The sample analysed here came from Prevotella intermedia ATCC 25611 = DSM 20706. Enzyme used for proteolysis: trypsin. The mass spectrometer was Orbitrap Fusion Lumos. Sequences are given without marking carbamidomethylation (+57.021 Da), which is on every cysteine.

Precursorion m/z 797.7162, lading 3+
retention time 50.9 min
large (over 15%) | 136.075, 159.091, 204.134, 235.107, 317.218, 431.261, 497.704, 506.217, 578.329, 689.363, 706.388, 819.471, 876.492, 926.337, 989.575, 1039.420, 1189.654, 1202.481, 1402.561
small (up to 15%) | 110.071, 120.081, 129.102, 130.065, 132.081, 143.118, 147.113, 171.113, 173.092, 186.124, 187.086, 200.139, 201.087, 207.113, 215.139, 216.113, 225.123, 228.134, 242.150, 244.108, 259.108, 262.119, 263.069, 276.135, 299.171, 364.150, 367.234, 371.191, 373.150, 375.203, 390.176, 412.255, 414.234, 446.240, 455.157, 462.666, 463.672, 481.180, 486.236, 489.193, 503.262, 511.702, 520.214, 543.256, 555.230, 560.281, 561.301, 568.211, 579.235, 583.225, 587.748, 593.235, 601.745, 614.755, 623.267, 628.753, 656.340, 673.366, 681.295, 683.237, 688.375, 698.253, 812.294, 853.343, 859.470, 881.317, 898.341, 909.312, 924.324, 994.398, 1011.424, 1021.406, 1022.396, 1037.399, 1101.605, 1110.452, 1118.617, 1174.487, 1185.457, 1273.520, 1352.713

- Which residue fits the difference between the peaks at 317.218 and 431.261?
  The spacing of 114.043 matches asparagine (N), whose residue mass is 114.043.

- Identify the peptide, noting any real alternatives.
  {"GWDSHDNNLYAELGLQFNLGK": "99%"}

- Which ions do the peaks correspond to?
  {"y8": 876.49, "Imm-Y": 136.08, "b9": 1039.42, "b8": 926.34, "y5": 578.33, "y2": 204.13, "y6": 706.39, "y9": 989.58, "y4": 431.26, "y11": 1189.65, "Imm-W": 159.09, "y7": 819.47, "y3": 317.22, "b12": 1402.56, "y6-NH3": 689.36, "b10": 1202.48, "int(YA)": 235.11, "int(AE)": 201.09, "b9-NH3": 1022.40, "int(GLQ)": 299.17, "y10": 1118.62, "y1-H2O": 129.10, "b11": 1273.52, "int(FN)": 262.12, "b8-NH3": 909.31, "int(YA-CO)": 207.11, "b9(2+)": 520.21, "a9": 1011.42, "int(YAE)": 364.15, "b9-NH3(2+)": 511.70, "b10-NH3": 1185.46, "y8-NH3": 859.47, "int(LG-CO)": 143.12, "int(QFN)": 390.18, "int(LG)": 171.11, "b6": 698.25, "y4-NH3": 414.23, "y1": 147.11, "y12": 1352.71, "b2": 244.11, "int(LQ)": 242.15, "int(QF)": 276.14, "y2-H2O": 186.12, "b7": 812.29, "b8-NH3(2+)": 455.16, "a2": 216.11, "int(GLQF)": 446.24, "int(LQFN)": 503.26, "y5-NH3": 561.30, "b5": 583.23, "b8(2+)": 463.67, "Imm-F": 120.08, "b11-NH3(2+)": 628.75, "b10(2+)": 601.75, "b10-NH3(2+)": 593.24, "int(NL)": 228.13, "int(AE-CO)": 173.09, "int(HDNN)": 481.18, "Imm-H": 110.07, "b9-H2O": 1021.41, "int(FNL)": 375.20, "int(LGLQ)": 412.26, "a10": 1174.49, "a8": 898.34, "a5": 555.23, "int(AELG)": 371.19, "int(NL-CO)": 200.14}

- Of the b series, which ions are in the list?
  b2, b5, b6, b7, b8, b9, b10, b11 and b12.

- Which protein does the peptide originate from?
  Cell envelope biogenesis protein OmpA (CTM50_06640, A0A2D3NBJ3), residues 198 to 218; it is shared, with other genes numbering 4.